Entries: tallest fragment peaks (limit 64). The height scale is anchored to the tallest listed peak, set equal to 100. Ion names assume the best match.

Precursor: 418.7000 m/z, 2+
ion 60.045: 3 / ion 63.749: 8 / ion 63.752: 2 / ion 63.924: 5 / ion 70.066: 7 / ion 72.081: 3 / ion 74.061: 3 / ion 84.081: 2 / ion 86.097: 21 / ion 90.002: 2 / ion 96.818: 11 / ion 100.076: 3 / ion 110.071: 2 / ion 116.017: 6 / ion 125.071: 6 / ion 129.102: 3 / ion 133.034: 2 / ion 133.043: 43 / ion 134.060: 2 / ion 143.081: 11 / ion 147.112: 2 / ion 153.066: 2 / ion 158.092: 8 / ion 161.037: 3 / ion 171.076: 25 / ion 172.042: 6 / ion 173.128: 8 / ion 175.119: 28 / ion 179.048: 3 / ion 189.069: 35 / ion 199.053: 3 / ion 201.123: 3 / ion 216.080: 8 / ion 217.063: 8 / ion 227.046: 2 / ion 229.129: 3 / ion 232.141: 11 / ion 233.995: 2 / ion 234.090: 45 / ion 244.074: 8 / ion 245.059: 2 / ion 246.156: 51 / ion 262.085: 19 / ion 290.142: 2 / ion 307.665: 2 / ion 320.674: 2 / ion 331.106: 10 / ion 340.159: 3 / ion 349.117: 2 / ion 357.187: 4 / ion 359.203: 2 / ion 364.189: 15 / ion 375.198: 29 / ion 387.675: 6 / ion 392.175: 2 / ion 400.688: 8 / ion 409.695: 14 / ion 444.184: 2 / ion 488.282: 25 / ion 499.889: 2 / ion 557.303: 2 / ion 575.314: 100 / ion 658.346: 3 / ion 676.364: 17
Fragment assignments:
575.314	y5
246.156	y2
234.090	a2
133.043	a1
375.198	y3
175.119	y1
488.282	y4
86.097	immonium L/I
262.085	b2
676.364	y6
409.695	precursor-H2O^2
331.106	b3-H2O
244.074	b2-H2O
158.092	y1-NH3
173.128	int(SL-CO)
357.187	y3-H2O
658.346	y6-H2O
74.061	immonium T
60.045	immonium S
201.123	int(SL)
229.129	y2-NH3
349.117	b3
557.303	y5-H2O
Putative IDs:
1) C(cam)TSLEAR (firm, 99%)
Mods: carbamidomethylation on C1
Calculated monoisotopic mass: 835.3858 Da
Intensity explained: 66%
Bond coverage: 6 of 6
Precursor neutral mass: 835.385 Da
Order not fixed by the main ion series: none

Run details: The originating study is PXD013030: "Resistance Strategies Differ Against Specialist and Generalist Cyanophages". The sample: organism: Synechococcus; treatment: uninfected. Digestion: trypsin. Acquisition details: instrument Q Exactive, fragmentation HCD.